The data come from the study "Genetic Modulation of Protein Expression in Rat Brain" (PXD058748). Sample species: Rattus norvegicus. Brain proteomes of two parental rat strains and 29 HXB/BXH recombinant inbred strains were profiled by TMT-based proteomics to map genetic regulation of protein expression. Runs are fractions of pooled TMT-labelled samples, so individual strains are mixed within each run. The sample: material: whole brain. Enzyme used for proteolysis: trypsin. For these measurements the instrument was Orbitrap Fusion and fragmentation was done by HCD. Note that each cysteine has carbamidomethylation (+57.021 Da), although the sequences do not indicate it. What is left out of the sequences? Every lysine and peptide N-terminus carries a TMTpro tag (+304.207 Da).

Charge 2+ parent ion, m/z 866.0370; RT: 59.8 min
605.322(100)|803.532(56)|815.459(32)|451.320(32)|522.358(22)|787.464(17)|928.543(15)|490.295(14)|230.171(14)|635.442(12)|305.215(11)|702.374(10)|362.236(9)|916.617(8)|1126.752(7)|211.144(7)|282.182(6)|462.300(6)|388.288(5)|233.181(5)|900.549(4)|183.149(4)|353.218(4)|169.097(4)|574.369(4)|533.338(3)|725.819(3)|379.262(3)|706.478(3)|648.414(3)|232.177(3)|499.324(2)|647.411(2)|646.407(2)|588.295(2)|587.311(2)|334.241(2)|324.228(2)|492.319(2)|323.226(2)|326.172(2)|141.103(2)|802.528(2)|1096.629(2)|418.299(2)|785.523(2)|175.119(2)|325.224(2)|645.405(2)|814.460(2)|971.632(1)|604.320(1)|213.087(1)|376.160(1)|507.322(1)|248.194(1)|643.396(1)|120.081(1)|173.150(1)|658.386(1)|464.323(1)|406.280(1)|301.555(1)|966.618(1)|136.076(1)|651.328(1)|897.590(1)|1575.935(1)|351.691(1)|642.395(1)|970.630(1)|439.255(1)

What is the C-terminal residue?
K = lysine.

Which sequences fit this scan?
GQDPIIPALAK
Conf.: 99%

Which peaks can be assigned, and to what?
141.103 -> int PA-28, 169.097 -> int PA, 183.149 -> int PI-28, 211.144 -> int PI, 213.087 -> int DP, 282.182 -> int IPA, 305.215 -> whole tag, 324.228 -> int PII, 326.172 -> int DPI, 334.241 -> a1, 353.218 -> int PALA, 362.236 -> b1, 439.255 -> int DPII, 451.320 -> y1, 462.300 -> a2, 490.295 -> b2, 492.319 -> int PIIPA, 522.358 -> y2, 587.311 -> b3-18, 588.295 -> b3-17, 605.322 -> b3, 635.442 -> y3, 702.374 -> b4, 706.478 -> y4, 787.464 -> a5, 803.532 -> y5, 815.459 -> b5, 900.549 -> a6, 916.617 -> y6, 928.543 -> b6, 1096.629 -> b8, 1126.752 -> y8

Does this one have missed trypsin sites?
No missed sites.

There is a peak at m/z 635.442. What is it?
Identity of m/z 635.442: y3 - the last 3 residues (LAK), charge 1+.